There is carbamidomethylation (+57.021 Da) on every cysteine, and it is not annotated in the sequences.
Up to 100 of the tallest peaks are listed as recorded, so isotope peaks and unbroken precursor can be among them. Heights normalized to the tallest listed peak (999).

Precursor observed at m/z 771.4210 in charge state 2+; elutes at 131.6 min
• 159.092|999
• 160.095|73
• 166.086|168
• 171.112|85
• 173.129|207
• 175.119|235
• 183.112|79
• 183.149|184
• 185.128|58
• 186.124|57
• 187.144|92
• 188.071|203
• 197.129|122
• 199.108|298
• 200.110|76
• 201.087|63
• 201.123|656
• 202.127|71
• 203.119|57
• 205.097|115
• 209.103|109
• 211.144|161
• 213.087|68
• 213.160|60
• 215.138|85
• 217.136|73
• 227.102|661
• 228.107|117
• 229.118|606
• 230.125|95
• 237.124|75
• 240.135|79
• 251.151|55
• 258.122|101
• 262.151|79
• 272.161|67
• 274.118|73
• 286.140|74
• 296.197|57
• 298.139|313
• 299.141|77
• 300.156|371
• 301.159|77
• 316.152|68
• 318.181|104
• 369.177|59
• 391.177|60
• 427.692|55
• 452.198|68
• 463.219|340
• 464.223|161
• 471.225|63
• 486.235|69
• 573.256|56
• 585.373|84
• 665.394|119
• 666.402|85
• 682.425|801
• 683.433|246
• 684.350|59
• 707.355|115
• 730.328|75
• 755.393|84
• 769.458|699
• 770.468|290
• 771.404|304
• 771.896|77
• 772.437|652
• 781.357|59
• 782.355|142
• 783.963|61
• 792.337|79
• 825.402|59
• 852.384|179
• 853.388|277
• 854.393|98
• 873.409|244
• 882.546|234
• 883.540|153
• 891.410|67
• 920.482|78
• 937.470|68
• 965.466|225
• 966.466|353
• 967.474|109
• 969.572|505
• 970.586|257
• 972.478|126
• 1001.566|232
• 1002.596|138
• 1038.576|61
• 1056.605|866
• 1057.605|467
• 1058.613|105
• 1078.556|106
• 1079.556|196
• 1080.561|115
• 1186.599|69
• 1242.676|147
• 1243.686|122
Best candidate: DLAWSSLSPPLLSR (confidence 99%)
PTMs: none; Molecular formula: C70H112N18O21; Monoisotopic mass: 1540.8249 Da; Intensity explained: 48%; Bond coverage: 10 of 13; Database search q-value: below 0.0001; Protein match: DUF1853 family protein (Rmet_1398, Q1LNJ5); Location: 39-52; Species: Cupriavidus metallidurans; Neutral mass: 1540.827 Da; Order taken from the database: D1-L2, P10-L12
Explained peaks:
* 175.119 = y_1
* 262.151 = y_2
* 585.373 = y_5
* 682.425 = y_6
* 769.458 = y_7
* 882.546 = y_8
* 969.572 = y_9
* 1056.605 = y_10
* 1242.676 = y_11
* 229.118 = b_2
* 300.156 = b_3
* 486.235 = b_4
* 665.394 = y_6-NH3
* 201.123 = a_2
* 272.161 = a_3
* 183.149 = PL-CO internal
* 185.128 = LA internal
* 211.144 = PL internal
* 258.122 = AW internal
* 274.118 = WS internal
* 159.092 = Imm-W
* 160.095 = Imm-W+i
* 202.127 = a_2+i
* 230.125 = b_2+i
* 301.159 = b_3+i
* 666.402 = y_6-NH3+i
* 683.433 = y_6+i
* 770.468 = y_7+i
* 1057.605 = y_10+i
* 1058.613 = y_10+2i
* 1243.686 = y_11+i

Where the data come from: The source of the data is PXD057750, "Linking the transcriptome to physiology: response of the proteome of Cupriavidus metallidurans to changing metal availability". The sample was sourced from Cupriavidus metallidurans CH34. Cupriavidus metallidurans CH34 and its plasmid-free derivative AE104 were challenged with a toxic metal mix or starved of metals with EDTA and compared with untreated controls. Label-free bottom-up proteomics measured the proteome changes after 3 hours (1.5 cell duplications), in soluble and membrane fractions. The sample: medium: Tris-buffered mineral salt medium with sodium gluconate. Proteins were subjected to digestion with trypsin. Spectra were acquired by HCD fragmentation; the instrument was Orbitrap Exploris 480.